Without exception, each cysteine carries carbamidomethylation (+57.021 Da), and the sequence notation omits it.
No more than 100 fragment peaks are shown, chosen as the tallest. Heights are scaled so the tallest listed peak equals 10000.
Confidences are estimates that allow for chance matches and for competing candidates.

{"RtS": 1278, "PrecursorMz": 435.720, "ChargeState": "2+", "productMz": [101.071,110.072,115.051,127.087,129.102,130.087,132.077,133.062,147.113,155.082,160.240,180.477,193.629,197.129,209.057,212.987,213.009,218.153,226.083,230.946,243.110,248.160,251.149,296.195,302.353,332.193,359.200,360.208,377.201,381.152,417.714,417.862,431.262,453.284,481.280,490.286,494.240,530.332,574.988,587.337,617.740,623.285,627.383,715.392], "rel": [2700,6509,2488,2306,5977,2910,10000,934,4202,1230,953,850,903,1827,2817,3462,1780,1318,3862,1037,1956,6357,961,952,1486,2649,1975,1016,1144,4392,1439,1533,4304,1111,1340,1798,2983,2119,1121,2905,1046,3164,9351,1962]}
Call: (+27.99)-SQHLETK (confidence 90%)
Modifications: formylation on the N-terminus
Formula: C36H59N11O14
Backbone bonds with an ion: 4 of 6
Protein match: Large ribosomal subunit protein bL27m (MRP7, P12687)
Measured neutral mass: 869.425 Da
Annotation: 147.113 y(1)+ | 248.160 y(2)+ | 377.201 y(3)+ | 490.286 y(4)+ | 381.152 b(3)+ | 494.240 b(4)+ | 623.285 b(5)+ | 129.102 y(1)-H2O+ | 130.087 y(1)-NH3+ | 226.083 b(2)-H2O+ | 101.071 imm Q | 110.072 imm H

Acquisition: Species of origin: Saccharomyces cerevisiae. Conditions of this sample: material: isolated mitochondria; extract: digitonin-solubilised protein complexes, blue native gel slice; fraction: gel slice 113. Enzyme used for proteolysis: trypsin. Mass spectrometer: Orbitrap Exploris 480.